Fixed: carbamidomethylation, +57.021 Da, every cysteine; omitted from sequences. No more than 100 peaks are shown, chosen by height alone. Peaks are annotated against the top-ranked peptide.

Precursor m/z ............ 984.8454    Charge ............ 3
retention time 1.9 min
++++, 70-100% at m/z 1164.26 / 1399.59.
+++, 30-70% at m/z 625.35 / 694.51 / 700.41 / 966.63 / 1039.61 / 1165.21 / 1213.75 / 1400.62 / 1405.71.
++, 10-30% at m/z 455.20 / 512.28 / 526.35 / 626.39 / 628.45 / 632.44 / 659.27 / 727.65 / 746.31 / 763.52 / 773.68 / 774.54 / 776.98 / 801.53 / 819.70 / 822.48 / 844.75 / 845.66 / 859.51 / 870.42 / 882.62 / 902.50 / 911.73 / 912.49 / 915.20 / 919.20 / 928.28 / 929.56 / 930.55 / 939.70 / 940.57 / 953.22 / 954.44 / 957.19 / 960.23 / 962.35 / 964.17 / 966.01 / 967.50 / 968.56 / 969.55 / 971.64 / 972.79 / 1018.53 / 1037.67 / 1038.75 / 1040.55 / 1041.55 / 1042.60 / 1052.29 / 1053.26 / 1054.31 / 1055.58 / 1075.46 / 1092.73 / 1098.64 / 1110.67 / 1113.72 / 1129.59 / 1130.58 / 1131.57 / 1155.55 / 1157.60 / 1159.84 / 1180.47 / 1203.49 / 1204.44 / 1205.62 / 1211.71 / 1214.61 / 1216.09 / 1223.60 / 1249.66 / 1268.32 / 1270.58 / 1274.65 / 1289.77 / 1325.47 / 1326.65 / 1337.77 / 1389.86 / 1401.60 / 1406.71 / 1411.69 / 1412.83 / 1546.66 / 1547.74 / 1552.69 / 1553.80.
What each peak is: {"1164.26": "y20^2+", "1399.59": "y12", "625.35": "b7", "1400.62": "y12 iso1", "700.41": "y12^2+", "1405.71": "b14", "1213.75": "y21^2+", "694.51": "b14-H2O^2+", "746.31": "y6", "776.98": "b15^2+", "1546.66": "y13", "1406.71": "b14 iso1", "659.27": "y5", "1547.74": "y13 iso1", "512.28": "y4", "626.39": "b7 iso1", "1274.65": "b13-H2O", "1205.62": "b12", "1075.46": "y9", "455.20": "b5", "1203.49": "y10"}
Assignment: ALQAAAVPQELISLFPVQSELSFSDYK selected as M+1
Probability correct: 85%
Next best: other [15%]
Molecular formula: C136H211N31O42
Monoisotopic mass: 2950.5328 Da
Explained intensity: 35%
Observed mass: 2951.514 Da (M+1 peak)

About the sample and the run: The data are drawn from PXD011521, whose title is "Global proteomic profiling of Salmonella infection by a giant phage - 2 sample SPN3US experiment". Protein digestion was performed with trypsin. Instrument | LTQ Orbitrap Velos. Fragment masses are of low resolution, good to about 0.5 m/z.